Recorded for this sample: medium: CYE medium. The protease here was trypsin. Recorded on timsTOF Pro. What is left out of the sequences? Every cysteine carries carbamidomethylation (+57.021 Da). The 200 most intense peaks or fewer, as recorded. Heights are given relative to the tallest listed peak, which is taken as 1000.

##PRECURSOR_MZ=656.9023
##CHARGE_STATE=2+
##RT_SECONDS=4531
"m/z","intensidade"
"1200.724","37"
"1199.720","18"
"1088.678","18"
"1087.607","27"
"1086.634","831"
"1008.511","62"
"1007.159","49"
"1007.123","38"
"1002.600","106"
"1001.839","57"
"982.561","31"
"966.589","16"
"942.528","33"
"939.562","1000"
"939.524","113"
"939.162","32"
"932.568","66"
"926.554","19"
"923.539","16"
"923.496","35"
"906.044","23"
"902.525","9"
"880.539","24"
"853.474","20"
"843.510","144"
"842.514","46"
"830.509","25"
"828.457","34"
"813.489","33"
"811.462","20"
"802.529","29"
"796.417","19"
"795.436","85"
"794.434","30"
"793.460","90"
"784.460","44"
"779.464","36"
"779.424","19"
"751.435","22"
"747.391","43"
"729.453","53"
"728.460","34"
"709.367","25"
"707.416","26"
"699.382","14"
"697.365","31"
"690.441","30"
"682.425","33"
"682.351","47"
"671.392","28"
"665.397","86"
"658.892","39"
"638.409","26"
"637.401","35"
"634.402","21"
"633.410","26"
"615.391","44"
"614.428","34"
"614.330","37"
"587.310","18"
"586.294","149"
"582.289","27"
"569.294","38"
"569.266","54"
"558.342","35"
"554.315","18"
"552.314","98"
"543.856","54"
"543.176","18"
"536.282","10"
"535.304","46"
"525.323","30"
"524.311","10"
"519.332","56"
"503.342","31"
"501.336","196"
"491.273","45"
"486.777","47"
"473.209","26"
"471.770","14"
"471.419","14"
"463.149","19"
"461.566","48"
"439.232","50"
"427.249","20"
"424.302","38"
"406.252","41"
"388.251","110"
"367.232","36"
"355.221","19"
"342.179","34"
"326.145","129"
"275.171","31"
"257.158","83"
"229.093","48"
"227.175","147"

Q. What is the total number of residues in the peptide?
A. The peptide has 11 residues.

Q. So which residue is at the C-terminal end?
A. K, lysine.

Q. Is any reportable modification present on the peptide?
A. No, there is none to report.

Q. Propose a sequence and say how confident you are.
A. IIFPNNLLLQK
Confidence: confident, 99%

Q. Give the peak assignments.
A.
- y(8), 939.562
- y(9), 1086.634
- y(4), 501.336
- b(2), 227.175
- int(PNN), 326.145
- y(3), 388.251
- int(PNNLL), 552.314
- int(PNNLLL), 665.397
- b(7)-17, 795.436
- int(PNNL), 439.232
- int(NN), 229.093
- b(6)-17, 682.351
- y(9)-17^2, 535.304
- y(7), 842.514
- int(NNL), 342.179
- y(5), 614.428
- y(6), 728.460
- y(2), 275.171
- y(10), 1199.720
- b(6), 699.382

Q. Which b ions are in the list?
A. b2 and b6.

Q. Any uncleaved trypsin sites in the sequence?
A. None present.